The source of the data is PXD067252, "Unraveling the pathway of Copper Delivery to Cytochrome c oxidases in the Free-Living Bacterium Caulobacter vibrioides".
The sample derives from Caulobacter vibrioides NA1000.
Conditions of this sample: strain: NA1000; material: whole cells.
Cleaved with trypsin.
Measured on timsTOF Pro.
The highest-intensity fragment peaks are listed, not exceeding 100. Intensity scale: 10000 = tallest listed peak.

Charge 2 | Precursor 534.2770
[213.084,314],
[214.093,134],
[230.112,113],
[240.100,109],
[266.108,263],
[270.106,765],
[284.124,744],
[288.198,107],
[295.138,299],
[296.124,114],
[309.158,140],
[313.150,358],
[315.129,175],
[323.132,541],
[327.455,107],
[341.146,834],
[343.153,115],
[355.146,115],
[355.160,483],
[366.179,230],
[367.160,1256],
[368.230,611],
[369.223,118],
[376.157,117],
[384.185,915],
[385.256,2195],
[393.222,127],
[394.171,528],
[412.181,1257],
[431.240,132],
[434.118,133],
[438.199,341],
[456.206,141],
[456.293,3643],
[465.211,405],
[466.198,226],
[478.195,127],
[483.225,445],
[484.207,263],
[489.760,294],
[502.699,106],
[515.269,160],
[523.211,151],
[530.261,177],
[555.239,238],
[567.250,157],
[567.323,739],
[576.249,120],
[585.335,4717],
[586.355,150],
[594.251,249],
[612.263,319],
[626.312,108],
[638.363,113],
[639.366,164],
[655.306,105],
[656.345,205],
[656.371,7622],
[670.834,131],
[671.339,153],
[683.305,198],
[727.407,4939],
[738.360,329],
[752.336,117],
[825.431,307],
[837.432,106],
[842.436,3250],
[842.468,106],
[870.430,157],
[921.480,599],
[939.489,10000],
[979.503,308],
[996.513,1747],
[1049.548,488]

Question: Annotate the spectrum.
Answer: int PDA (284.124), a4 (313.150), b4-H2O (323.132), b4 (341.146), int PDAA (355.160), y3-NH3 (368.230), a5 (384.185), y3 (385.256), b5-H2O (394.171), b5 (412.181), y4 (456.293), b6-H2O (465.211), b6 (483.225), int PDAAE (484.207), y10-H2O++ (489.760), int PDAAEA (555.239), y5-H2O (567.323), y5 (585.335), b7-H2O (594.251), b7 (612.263), y6-H2O (638.363), a8 (655.306), y6 (656.371), b8 (683.305), y7 (727.407), y8 (842.436), y9-H2O (921.480), y9 (939.489), y10 (996.513)

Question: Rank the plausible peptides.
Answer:
1. AGPDAAEAPIR, probability 0.99

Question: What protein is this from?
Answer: 3'(2'),5'-bisphosphate nucleotidase CysQ (cysQ, A0A0H3CCK9), residues 147 to 157.

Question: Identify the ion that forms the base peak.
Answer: m/z 939.489 is assigned as y9, that is, the last 9 residues (PDAAEAPIR), charge 1+.